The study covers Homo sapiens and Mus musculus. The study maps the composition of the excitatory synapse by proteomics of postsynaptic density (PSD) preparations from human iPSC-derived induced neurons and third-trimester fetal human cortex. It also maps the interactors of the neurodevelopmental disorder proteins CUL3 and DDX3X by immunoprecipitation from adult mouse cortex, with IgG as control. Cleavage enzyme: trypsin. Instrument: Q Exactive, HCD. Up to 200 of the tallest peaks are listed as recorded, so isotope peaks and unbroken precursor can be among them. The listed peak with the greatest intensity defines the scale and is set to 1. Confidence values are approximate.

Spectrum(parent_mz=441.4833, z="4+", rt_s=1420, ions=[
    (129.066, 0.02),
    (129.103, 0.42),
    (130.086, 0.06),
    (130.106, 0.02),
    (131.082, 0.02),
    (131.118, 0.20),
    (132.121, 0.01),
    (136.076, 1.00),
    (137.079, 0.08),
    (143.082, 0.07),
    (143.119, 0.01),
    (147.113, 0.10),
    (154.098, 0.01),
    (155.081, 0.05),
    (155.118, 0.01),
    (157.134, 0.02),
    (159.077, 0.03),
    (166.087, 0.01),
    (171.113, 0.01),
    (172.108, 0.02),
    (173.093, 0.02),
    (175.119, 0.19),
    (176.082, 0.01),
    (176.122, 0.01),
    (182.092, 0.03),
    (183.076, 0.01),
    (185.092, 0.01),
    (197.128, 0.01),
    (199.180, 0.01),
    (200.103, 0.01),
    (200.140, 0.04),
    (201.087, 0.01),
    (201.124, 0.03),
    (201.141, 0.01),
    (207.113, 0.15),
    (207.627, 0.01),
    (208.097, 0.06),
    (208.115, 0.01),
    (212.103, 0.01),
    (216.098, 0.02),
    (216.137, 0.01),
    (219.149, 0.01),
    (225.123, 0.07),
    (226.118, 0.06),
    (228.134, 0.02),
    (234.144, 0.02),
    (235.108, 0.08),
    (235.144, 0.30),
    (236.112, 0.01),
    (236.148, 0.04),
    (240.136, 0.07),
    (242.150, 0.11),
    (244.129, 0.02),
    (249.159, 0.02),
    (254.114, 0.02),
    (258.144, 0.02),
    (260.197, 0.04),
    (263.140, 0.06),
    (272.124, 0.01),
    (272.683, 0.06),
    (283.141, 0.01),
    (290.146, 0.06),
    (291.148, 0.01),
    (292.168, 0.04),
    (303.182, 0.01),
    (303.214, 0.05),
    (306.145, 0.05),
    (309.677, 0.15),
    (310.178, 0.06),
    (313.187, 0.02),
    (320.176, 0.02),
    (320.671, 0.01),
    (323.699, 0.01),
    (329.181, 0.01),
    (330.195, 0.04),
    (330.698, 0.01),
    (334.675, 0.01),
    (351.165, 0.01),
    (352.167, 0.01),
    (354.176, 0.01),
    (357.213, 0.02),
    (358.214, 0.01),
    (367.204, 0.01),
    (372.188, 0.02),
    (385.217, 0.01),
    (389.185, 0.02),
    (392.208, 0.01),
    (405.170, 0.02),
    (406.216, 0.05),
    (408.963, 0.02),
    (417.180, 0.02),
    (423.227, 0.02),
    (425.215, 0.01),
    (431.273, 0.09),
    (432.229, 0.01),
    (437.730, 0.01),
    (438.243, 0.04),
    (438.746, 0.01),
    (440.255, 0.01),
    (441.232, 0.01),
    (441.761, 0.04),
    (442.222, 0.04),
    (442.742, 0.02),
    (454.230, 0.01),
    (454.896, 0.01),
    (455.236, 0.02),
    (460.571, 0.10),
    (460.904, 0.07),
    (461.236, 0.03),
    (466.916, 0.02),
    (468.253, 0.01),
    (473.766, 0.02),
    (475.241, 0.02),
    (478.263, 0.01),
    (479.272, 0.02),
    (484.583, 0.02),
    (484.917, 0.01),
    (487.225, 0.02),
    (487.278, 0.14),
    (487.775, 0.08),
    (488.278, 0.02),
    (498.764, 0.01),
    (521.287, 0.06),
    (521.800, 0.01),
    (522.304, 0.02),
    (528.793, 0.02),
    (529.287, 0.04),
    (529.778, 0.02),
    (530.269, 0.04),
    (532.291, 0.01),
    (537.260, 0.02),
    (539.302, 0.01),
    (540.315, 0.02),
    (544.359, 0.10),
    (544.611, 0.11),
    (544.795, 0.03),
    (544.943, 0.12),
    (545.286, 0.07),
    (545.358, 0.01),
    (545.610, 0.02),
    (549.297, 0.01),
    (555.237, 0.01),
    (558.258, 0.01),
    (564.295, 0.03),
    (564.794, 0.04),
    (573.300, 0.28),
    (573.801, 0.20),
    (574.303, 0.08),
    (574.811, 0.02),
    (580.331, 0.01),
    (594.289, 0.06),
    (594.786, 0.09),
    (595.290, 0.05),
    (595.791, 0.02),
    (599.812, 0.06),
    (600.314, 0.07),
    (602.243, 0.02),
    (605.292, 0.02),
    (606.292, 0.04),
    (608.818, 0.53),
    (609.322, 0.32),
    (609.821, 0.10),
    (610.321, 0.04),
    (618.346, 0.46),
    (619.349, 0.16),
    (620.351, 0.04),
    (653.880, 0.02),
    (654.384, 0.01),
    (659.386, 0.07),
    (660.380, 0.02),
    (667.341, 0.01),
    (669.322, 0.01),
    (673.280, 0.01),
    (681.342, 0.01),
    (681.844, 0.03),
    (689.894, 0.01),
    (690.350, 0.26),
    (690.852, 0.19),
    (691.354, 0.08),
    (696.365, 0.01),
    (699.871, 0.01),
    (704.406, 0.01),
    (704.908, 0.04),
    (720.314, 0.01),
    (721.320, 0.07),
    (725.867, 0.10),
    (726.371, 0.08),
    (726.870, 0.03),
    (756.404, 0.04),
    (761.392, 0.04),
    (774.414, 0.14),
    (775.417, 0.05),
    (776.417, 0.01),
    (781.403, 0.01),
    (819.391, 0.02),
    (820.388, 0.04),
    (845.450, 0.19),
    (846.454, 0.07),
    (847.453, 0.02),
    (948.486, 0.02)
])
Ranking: {"LQAAYAGDKADDIQKR": "very strong"}
Monoisotopic mass: 1761.9010 Da
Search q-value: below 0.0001
Measured neutral mass: 1761.904 Da
Fragment annotation: y1 175.119; y2 303.214; y3 431.273; y3(2+) 216.137; y4 544.359; y4(2+) 272.683; y5 659.386; y5(2+) 330.195; y6 774.414; y7 845.450; y7(2+) 423.227; y8(2+) 487.278; y9(2+) 544.795; y10(2+) 573.300; y11(2+) 608.818; y11(3+) 406.216; y12(2+) 690.350; y12(3+) 460.571; y13(2+) 725.867; y14(2+) 761.392; b2 242.150; b3 313.187; b15(3+) 530.269; y3-17(2+) 207.627; y6-18 756.404; y10-18(2+) 564.295; y10-17(2+) 564.794; y11-18(2+) 599.812; y12-18(2+) 681.342; y12-17(2+) 681.844; b2-17 225.123; b4-17 367.204; b6-18 600.314; internal AG 129.066; internal AA 143.082; internal QA-28 172.108; internal QA 200.103; internal KA 200.140; internal AY-28 207.113; internal AY 235.108; internal DK 244.129; internal AAY 306.145; internal AGDK 372.188; immonium Y 136.076; immonium Y iso1 137.079; y1 iso1 176.122; internal KA iso1 201.141; internal AY-28 iso1 208.115; internal AY iso1 236.112; y5(2+) iso1 330.698; y12(3+) iso1 460.904; y12(3+) iso2 461.236; y10(2+) iso1 573.801; y10(2+) iso2 574.303; y11(2+) iso1 609.322; y11(2+) iso2 609.821; y11(2+) iso3 610.321; y12(2+) iso1 690.852; y12(2+) iso2 691.354; y13(2+) iso1 726.371; y13(2+) iso2 726.870; y6 iso1 775.417; y6 iso2 776.417; y7 iso1 846.454; y7 iso2 847.453